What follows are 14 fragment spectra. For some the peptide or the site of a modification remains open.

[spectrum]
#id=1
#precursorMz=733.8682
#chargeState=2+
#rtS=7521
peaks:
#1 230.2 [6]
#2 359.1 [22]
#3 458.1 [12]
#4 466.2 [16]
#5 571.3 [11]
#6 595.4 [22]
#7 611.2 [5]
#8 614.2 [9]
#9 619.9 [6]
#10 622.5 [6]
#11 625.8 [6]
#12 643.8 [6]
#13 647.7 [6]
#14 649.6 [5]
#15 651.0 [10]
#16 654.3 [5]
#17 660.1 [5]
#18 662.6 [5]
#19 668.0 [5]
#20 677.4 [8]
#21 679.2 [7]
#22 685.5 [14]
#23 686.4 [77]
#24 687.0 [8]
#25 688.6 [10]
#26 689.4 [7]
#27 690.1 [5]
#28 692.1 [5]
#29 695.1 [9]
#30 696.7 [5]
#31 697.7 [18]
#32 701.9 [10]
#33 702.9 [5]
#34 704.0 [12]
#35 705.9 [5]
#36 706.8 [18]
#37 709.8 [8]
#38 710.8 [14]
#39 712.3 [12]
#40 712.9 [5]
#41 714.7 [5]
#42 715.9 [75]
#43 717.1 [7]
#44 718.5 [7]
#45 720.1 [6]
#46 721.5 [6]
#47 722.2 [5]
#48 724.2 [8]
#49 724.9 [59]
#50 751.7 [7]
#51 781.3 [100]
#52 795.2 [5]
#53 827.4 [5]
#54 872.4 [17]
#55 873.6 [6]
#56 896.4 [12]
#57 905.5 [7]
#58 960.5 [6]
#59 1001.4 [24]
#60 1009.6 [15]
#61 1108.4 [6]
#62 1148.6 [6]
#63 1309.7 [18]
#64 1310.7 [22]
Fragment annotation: 466.2 is y4, 595.4 is y5, 724.2 is y6, 781.3 is y7, 896.4 is y8, 1108.4 is y10, 359.1 is b1, 458.1 is b2, 571.3 is b3, 686.4 is b4, 872.4 is b6, 1001.4 is b7, 1148.6 is b8, 724.9 is prec-H2O++
Sequence: [TMT6plex]-EVLDGEEFSGR (confident, 99%)

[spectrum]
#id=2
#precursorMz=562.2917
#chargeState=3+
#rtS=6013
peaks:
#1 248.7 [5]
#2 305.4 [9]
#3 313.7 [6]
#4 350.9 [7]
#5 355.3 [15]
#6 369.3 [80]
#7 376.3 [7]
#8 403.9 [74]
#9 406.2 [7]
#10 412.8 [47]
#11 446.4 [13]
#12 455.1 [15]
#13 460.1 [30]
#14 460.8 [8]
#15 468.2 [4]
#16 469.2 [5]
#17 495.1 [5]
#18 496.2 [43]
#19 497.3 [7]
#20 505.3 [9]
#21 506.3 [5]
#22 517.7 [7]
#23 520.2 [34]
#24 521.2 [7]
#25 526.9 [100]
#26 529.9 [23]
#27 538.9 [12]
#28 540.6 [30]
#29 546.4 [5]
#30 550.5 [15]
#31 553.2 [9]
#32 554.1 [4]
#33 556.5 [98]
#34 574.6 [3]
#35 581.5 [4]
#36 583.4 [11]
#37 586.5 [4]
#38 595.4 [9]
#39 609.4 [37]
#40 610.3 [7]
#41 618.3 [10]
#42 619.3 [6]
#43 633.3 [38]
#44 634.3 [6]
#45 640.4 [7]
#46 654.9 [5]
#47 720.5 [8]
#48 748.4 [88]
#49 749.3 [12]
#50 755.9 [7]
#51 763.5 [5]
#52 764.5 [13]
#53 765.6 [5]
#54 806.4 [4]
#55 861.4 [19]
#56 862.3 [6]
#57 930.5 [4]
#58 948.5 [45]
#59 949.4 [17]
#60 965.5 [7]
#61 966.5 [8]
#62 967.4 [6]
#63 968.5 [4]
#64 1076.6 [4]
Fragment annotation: 406.2 is y3, 520.2 is y4, 633.3 is y5, 748.4 is y6, 861.4 is y7, 948.5 is y8, 1076.6 is y9, 538.9 is y9++, 595.4 is y10++, 496.2 is b2, 248.7 is b2++, 609.4 is b3, 305.4 is b3++, 369.3 is b4++, 412.8 is b5++, 469.2 is b6++, 526.9 is b7++, 583.4 is b8++, 640.4 is b9++, 720.5 is b10++, 755.9 is b11++, 529.9 is y9-H2O++, 806.4 is b5-H2O, 556.5 is prec-H2O+++, 497.3 is b2 isotope, 521.2 is y4 isotope, 610.3 is b3 isotope, 634.3 is y5 isotope, 749.3 is y6 isotope, 862.3 is y7 isotope, 949.4 is y8 isotope
Sequence: [TMT6plex]-EHLQSLDINC[Carbamidomethyl]AR (confident, 99%)

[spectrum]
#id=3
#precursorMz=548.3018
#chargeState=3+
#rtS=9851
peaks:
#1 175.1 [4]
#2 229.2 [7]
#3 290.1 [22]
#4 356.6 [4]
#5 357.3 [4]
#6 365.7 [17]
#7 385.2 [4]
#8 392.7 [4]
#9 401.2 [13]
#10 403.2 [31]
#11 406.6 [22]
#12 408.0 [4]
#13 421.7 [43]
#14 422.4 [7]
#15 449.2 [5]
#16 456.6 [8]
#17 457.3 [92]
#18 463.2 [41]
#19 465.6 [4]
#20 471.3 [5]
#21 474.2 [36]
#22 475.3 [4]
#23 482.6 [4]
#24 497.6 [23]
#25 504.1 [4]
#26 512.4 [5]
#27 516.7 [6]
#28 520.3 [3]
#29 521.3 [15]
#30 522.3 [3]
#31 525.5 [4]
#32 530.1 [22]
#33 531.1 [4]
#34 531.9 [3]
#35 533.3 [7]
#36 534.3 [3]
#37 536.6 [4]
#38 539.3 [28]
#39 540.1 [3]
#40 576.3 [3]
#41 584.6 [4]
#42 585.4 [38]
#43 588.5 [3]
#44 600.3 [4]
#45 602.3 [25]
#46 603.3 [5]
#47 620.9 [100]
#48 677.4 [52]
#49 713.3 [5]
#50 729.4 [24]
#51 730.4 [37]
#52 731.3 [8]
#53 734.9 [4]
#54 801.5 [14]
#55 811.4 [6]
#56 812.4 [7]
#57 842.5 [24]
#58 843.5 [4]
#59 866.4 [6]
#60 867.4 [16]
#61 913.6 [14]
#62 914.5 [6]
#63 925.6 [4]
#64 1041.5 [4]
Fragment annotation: 175.1 is y1, 290.1 is y2, 403.2 is y3, 474.2 is y4, 602.3 is y5, 730.4 is y6, 365.7 is y6++, 801.5 is y7, 401.2 is y7++, 471.3 is b2, 600.3 is b3, 729.4 is b4, 842.5 is b5, 421.7 is b5++, 913.6 is b6, 457.3 is b6++, 1041.5 is b7, 521.3 is b7++, 585.4 is b8++, 620.9 is b9++, 677.4 is b10++, 734.9 is b11++, 385.2 is y3-H2O, 713.3 is y6-NH3, 576.3 is b8-H2O++, 475.3 is y4 isotope, 603.3 is y5 isotope, 731.3 is y6 isotope, 843.5 is b5 isotope
Sequence: [TMT6plex]-QLEELAQQAIDR (confident, 99%)

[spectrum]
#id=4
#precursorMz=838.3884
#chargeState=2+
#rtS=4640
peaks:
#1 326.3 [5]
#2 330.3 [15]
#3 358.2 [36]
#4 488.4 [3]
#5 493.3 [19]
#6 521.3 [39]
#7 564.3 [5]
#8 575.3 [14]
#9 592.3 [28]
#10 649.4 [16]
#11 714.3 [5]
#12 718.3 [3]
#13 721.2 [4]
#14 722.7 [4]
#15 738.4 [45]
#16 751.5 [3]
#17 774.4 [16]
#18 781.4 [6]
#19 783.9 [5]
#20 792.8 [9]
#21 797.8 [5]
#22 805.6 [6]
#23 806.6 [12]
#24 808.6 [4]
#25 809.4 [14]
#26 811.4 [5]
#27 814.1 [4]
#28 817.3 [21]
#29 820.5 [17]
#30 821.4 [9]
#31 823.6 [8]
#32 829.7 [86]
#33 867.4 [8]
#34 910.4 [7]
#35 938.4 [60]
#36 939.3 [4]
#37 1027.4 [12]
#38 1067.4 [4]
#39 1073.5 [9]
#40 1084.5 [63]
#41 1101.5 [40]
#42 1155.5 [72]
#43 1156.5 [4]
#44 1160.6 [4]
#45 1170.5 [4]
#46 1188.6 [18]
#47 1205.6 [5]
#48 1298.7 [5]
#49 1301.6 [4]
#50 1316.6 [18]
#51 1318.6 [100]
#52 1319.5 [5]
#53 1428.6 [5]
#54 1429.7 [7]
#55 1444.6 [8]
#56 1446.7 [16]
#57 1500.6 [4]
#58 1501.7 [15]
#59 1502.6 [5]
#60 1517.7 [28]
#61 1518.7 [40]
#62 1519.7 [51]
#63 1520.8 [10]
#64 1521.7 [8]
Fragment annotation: 488.4 is y4, 738.4 is y6, 867.4 is y7, 1027.4 is y8, 1084.5 is y9, 1155.5 is y10, 1318.6 is y11, 358.2 is b1, 521.3 is b2, 592.3 is b3, 649.4 is b4, 809.4 is b5, 938.4 is b6, 1101.5 is b7, 1188.6 is b8, 1316.6 is b9, 1444.6 is b10, 1501.7 is b11, 1067.4 is y9-NH3, 1301.6 is y11-NH3, 1170.5 is b8-H2O, 1298.7 is b9-H2O, 330.3 is a1, 493.3 is a2, 564.3 is a3, 781.4 is a5, 910.4 is a6, 1073.5 is a7, 1160.6 is a8, 575.3 is y5 or b3-NH3, 829.7 is prec-H2O++, 939.3 is b6 isotope, 1156.5 is y10 isotope, 1319.5 is y11 isotope, 1502.6 is b11 isotope
Sequence: [TMT6plex]-QYAGC[Carbamidomethyl]EYSQQGR (confident, 99%)

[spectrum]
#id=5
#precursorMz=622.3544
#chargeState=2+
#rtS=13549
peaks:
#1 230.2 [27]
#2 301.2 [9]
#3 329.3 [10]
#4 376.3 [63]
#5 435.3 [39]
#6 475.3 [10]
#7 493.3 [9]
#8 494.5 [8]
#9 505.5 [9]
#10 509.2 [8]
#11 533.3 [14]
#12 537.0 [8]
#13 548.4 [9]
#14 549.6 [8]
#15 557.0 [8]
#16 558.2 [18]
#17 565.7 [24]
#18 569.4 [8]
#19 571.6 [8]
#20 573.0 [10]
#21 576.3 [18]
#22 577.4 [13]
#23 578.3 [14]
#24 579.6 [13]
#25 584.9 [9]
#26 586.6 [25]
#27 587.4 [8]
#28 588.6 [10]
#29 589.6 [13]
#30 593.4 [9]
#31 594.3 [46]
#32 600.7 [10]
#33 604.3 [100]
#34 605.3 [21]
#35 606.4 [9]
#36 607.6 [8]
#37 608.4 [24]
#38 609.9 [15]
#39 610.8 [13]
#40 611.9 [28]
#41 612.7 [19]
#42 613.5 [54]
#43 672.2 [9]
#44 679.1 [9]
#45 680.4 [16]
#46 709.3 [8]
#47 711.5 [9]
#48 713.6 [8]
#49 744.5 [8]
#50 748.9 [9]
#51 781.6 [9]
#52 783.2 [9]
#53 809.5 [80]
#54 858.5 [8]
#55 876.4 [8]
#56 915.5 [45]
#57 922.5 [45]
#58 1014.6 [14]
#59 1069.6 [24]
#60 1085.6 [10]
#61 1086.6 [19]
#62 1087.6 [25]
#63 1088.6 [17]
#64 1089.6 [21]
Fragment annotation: 435.3 is y3, 711.5 is y5, 858.5 is y6, 915.5 is y7, 329.3 is b1, 533.3 is b3, 680.4 is b4, 809.5 is b5, 922.5 is b6, 1069.6 is b7, 301.2 is a1, 613.5 is prec-H2O++
Sequence: [TMT6plex]-VGFFELFR (confident, 99%)

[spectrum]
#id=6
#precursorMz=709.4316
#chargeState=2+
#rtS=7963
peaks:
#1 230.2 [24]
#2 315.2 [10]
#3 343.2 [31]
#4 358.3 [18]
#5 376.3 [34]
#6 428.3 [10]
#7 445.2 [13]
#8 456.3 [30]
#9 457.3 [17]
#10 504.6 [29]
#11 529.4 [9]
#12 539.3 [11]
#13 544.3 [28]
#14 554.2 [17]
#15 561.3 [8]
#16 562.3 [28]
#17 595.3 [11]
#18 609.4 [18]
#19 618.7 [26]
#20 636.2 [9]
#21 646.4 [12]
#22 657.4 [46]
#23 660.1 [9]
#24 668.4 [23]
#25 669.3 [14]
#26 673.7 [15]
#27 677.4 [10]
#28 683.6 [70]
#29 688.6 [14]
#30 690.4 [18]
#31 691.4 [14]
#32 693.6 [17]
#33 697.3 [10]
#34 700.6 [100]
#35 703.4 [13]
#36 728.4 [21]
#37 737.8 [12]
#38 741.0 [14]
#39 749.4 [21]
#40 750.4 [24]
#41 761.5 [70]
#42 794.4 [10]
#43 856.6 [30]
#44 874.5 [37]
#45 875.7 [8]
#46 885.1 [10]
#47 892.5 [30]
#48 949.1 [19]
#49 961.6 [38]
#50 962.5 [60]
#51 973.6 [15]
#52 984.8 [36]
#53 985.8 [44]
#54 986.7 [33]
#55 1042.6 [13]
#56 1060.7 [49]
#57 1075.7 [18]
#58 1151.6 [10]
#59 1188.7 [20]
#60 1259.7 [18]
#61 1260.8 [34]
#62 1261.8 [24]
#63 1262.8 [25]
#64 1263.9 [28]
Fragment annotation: 376.3 is y1, 562.3 is y2, 690.4 is y3, 761.5 is y4, 874.5 is y5, 973.6 is y6, 1060.7 is y7, 358.3 is b1, 445.2 is b2, 544.3 is b3, 657.4 is b4, 728.4 is b5, 856.6 is b6, 1042.6 is b7, 428.3 is b2-NH3, 700.6 is prec-H2O++, 875.7 is y5 isotope
Sequence: [TMT6plex]-QSVIAQWK[TMT6plex] (confident, 99%)

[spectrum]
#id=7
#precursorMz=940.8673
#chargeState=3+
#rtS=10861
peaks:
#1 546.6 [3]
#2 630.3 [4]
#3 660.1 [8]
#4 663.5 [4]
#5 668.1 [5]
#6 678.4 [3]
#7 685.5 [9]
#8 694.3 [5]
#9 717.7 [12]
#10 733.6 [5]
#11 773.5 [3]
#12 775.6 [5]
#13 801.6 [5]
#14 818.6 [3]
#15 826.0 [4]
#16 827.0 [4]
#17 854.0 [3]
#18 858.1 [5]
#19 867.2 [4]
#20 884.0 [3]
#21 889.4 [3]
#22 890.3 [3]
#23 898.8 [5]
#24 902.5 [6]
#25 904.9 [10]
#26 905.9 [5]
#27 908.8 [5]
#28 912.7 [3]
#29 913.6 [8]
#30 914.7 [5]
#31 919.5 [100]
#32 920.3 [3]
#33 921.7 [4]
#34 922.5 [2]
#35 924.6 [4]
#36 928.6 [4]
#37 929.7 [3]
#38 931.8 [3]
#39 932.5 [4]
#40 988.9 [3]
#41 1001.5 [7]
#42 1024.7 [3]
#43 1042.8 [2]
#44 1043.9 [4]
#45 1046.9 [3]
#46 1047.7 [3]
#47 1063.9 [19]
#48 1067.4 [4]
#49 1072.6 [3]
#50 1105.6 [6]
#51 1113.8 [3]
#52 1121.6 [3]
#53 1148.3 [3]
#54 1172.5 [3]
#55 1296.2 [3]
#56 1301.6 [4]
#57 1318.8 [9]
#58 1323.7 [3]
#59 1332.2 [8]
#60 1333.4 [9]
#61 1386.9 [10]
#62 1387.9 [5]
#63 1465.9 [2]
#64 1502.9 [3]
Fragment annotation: 1318.8 is y8, 1465.9 is y9, 854.0 is y11++, 1024.7 is y14++, 773.5 is b6, 902.5 is b7, 1001.5 is b8, 1502.9 is b12, 1063.9 is b16-NH3++
Sequence: [TMT6plex]-SQASGIEVIQLFPEK[TMT6plex]GNMGK[TMT6plex] (confident, 99%)

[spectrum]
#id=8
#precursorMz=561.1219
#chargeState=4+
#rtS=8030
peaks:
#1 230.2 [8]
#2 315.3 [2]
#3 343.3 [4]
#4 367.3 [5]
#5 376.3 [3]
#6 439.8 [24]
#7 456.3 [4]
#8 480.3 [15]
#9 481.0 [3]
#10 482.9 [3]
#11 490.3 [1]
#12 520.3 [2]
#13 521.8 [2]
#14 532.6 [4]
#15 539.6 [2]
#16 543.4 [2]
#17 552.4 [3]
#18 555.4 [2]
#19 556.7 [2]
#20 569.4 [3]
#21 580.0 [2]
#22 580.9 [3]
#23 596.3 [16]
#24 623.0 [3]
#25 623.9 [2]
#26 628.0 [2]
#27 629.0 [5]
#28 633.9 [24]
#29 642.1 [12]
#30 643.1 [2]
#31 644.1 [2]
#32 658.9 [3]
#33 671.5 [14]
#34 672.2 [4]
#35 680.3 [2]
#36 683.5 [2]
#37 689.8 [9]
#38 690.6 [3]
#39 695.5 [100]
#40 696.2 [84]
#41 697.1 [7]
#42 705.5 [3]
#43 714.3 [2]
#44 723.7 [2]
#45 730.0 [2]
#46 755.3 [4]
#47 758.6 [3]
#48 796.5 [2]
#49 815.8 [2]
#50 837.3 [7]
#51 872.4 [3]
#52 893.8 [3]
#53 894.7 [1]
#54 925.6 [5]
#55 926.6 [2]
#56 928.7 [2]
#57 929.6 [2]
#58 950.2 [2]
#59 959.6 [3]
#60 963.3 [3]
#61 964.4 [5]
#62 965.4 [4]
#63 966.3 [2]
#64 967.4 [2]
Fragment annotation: 376.3 is y1, 959.6 is y4, 480.3 is y4++, 837.3 is y9++, 893.8 is y10++, 596.3 is y10+++, 633.9 is y11+++, 343.3 is b1, 456.3 is b2, 569.4 is b3, 683.5 is b5, 925.6 is b7, 642.1 is b8++, 690.6 is b9++, 926.6 is b7 isotope
Sequence: [TMT6plex]-LILGGLEK[TMT6plex]PEK[TMT6plex]K[TMT6plex] (confident, 99%)

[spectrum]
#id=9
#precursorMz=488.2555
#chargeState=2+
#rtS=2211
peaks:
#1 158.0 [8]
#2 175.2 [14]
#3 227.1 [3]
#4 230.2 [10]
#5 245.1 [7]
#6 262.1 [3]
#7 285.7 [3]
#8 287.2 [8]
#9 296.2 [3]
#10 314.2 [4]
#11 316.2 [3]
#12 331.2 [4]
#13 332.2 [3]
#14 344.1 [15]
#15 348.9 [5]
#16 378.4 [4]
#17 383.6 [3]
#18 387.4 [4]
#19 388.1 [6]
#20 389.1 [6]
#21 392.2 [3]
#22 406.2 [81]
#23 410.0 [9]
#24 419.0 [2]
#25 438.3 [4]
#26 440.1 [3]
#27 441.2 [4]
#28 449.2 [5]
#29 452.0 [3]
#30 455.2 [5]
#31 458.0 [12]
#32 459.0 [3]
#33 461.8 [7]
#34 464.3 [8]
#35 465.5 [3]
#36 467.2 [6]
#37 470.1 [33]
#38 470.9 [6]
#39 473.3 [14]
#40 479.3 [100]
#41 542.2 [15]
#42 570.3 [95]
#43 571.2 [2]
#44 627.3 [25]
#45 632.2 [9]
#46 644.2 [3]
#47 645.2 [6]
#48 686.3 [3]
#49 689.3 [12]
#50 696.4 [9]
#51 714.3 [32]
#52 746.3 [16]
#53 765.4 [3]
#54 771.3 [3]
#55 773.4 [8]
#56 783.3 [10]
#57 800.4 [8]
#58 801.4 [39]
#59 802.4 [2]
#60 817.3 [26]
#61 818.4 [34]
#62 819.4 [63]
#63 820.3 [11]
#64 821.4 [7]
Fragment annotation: 175.2 is y1, 262.1 is y2, 406.2 is y4, 632.2 is y6, 689.3 is y7, 287.2 is b1, 344.1 is b2, 441.2 is b3, 570.3 is b4, 627.3 is b5, 714.3 is b6, 801.4 is b7, 158.0 is y1-NH3, 245.1 is y2-NH3, 331.2 is y3-H2O, 388.1 is y4-H2O, 389.1 is y4-NH3, 696.4 is b6-H2O, 783.3 is b7-H2O, 316.2 is a2, 773.4 is a7, 479.3 is prec-H2O++, 571.2 is b4 isotope, 802.4 is b7 isotope
Sequence: [TMT6plex]-GGPEGSSR (confident, 99%)

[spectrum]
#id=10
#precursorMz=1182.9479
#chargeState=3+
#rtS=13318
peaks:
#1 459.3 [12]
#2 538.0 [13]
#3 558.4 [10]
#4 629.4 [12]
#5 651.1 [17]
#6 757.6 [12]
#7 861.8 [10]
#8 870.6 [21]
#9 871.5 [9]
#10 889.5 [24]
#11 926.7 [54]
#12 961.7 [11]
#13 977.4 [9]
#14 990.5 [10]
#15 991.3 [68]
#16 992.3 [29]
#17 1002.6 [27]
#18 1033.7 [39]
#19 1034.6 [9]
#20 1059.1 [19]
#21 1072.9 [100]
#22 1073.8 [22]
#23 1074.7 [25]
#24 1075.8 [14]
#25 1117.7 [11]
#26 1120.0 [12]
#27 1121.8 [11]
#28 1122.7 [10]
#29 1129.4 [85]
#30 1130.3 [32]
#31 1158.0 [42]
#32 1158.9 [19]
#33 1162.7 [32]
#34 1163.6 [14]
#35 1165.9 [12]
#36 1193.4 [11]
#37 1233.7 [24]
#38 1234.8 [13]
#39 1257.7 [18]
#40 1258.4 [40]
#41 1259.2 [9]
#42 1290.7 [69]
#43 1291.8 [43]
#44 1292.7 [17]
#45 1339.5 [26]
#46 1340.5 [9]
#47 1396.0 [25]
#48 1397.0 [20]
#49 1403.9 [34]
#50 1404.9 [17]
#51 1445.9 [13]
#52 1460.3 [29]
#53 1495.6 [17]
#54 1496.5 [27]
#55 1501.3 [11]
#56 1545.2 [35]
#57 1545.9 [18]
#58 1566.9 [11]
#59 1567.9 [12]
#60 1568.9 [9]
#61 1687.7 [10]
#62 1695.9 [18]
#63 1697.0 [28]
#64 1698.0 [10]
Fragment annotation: 459.3 is y4, 558.4 is y5, 629.4 is y6, 757.6 is y7, 870.6 is y8, 1033.7 is y9, 1162.7 is y10, 1233.7 is y11, 1290.7 is y12, 1403.9 is y13, 1566.9 is y14, 1695.9 is y15, 961.7 is b4, 1074.7 is b5, 538.0 is b5++, 651.1 is b7++, 926.7 is b12++, 991.3 is b13++, 1072.9 is b14++, 1129.4 is b15++, 1158.0 is b16++, 1193.4 is b17++, 1257.7 is b18++, 1339.5 is b19++, 1396.0 is b20++, 1495.6 is b22++, 1545.2 is b23++, 871.5 is y8 isotope, 1034.6 is y9 isotope, 1075.8 is b5 isotope, 1163.6 is y10 isotope, 1234.8 is y11 isotope, 1291.8 is y12 isotope, 1404.9 is y13 isotope, 1567.9 is y14 isotope
Sequence: [TMT6plex]-C[Carbamidomethyl]LTK[TMT6plex]LPEGTTYEEYLGAEYLQAVGNIR (probable, 90%)

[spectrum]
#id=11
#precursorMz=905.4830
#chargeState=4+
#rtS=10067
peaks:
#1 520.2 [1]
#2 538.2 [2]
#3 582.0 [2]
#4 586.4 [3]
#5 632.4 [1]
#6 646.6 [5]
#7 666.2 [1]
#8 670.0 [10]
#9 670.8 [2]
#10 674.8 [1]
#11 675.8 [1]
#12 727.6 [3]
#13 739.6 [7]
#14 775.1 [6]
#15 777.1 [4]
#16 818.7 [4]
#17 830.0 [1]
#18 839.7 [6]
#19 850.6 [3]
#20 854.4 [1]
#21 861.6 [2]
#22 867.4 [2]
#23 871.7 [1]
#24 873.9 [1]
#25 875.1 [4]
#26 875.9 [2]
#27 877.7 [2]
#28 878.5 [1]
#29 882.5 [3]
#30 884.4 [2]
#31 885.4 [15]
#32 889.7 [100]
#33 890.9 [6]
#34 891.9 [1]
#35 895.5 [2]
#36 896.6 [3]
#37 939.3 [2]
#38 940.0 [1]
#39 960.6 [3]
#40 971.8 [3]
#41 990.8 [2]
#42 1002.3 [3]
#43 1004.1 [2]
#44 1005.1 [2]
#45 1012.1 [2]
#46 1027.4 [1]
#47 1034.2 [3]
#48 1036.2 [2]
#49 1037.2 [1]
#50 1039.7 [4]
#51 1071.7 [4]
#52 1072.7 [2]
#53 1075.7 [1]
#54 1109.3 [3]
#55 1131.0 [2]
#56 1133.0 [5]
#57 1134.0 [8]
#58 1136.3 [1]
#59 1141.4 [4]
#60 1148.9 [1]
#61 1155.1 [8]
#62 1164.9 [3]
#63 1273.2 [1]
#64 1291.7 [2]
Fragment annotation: 586.4 is y3, 882.5 is y6, 670.0 is y9++, 727.6 is y10++, 850.6 is y12++, 971.8 is y14++, 1071.7 is y16++, 1164.9 is y18++, 739.6 is b9++, 775.1 is b10++, 960.6 is b13++, 1034.2 is b14++
Sequence: [TMT6plex]-K[TMT6plex]LNFNSEGEAEELM[Oxidation]VDNWRPAQPLK[TMT6plex] (confident, 99%)

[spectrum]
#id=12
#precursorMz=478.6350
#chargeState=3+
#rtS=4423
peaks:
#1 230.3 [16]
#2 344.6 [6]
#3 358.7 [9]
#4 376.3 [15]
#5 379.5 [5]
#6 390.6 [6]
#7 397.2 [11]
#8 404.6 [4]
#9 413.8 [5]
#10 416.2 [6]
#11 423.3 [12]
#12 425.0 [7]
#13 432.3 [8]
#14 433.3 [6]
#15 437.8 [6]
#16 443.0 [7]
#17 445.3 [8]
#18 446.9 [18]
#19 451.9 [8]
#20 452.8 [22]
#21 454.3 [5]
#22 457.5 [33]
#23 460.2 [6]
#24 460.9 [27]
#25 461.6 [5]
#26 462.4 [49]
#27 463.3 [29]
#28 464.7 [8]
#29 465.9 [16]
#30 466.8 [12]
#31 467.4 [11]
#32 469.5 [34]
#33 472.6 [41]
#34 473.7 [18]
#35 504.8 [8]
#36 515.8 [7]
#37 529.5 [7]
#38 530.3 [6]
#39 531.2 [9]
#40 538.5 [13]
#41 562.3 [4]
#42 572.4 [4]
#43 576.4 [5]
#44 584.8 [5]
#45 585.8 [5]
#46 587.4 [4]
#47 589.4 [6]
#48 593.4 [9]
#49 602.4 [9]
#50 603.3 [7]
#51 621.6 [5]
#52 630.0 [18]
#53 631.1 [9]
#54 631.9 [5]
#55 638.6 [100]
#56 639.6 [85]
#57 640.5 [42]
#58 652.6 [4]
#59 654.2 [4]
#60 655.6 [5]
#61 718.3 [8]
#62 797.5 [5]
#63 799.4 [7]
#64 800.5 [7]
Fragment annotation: 376.3 is y1, 452.8 is y6++, 445.3 is a2, 472.6 is prec-H2O+++
Sequence: [TMT6plex]-RSGTATVRK[TMT6plex] (possible, 55%) or [TMT6plex]-VSIEGRVSK[TMT6plex] with an M+1 precursor (unlikely, 10%)
More than one sequence is compatible with the scan.

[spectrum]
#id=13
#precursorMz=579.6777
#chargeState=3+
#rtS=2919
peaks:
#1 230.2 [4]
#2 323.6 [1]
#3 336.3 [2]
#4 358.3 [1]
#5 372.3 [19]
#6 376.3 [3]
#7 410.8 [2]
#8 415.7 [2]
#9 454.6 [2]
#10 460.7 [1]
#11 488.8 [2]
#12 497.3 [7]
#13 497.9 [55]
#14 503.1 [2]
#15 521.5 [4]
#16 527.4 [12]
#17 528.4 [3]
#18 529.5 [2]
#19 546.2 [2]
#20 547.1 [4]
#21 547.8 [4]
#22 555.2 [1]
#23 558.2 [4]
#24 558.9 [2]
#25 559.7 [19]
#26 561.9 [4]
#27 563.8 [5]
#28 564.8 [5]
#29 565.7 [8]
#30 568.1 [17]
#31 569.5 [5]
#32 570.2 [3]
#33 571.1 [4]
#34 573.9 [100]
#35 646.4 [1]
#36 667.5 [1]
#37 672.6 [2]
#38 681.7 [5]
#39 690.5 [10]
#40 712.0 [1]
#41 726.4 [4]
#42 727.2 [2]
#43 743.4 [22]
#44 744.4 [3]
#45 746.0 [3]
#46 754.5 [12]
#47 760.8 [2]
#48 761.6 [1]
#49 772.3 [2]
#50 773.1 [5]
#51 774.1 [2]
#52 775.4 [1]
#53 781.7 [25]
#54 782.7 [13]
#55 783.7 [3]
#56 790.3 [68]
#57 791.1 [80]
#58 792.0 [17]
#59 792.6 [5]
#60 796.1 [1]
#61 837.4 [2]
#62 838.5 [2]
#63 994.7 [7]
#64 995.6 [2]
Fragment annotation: 376.3 is y1, 994.7 is y5, 497.9 is y5++, 690.5 is y9++, 743.4 is b5, 372.3 is b5++, 726.4 is b5-NH3, 573.9 is prec-H2O+++, 727.2 is b5-NH3 isotope, 744.4 is b5 isotope, 995.6 is y5 isotope
Sequence: [TMT6plex]-QGRGDSSSK[TMT6plex]K[TMT6plex] (confident, 99%)

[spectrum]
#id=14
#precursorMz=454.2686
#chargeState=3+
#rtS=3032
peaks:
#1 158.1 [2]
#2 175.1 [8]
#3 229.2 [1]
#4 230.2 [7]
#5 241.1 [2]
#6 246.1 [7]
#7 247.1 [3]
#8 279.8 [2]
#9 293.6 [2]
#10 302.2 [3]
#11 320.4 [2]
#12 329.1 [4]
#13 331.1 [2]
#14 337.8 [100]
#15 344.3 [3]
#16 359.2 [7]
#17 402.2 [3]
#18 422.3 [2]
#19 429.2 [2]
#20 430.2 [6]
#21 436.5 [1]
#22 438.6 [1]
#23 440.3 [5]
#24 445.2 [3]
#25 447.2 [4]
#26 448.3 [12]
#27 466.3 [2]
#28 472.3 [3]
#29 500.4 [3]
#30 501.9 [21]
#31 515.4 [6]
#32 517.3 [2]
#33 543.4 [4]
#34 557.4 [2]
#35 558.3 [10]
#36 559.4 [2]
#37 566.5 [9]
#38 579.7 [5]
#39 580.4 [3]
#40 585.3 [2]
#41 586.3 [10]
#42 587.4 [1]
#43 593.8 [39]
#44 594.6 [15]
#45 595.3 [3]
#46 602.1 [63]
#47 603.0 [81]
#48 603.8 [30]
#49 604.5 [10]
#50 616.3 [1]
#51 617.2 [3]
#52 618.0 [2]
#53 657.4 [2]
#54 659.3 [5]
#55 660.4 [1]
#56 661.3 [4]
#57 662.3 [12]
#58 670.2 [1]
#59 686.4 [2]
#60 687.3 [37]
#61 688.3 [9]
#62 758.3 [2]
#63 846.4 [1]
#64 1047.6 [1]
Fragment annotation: 175.1 is y1, 302.2 is y3++, 337.8 is y4++, 466.3 is y6++, 501.9 is y7++, 359.2 is b1, 430.2 is b2, 558.3 is b3, 687.3 is b4, 344.3 is b4++, 758.3 is b5, 593.8 is b7++, 515.4 is y2-NH3, 586.3 is y3-NH3, 657.4 is y4-NH3, 448.3 is prec-H2O+++, 559.4 is b3 isotope, 587.4 is y3-NH3 isotope, 688.3 is b4 isotope
Sequence: [TMT6plex]-EAQEAAK[TMT6plex]R (confident, 99%)

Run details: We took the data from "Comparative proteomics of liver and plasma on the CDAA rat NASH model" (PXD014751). The sample was obtained from Rattus norvegicus. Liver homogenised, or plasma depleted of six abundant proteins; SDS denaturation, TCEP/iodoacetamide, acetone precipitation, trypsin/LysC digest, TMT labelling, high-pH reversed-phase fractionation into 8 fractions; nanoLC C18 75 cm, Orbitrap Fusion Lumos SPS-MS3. Recorded for this sample: strain: Han Wistar (RjHan:WI); time: 12 weeks on diet; diet: CDAA and CSAA animals mixed in one TMT plex. The proteins underwent trypsin digestion. For these measurements the instrument was Orbitrap Fusion Lumos and fragmentation was done by CID. Expect fragment mass errors of up to 0.5 m/z.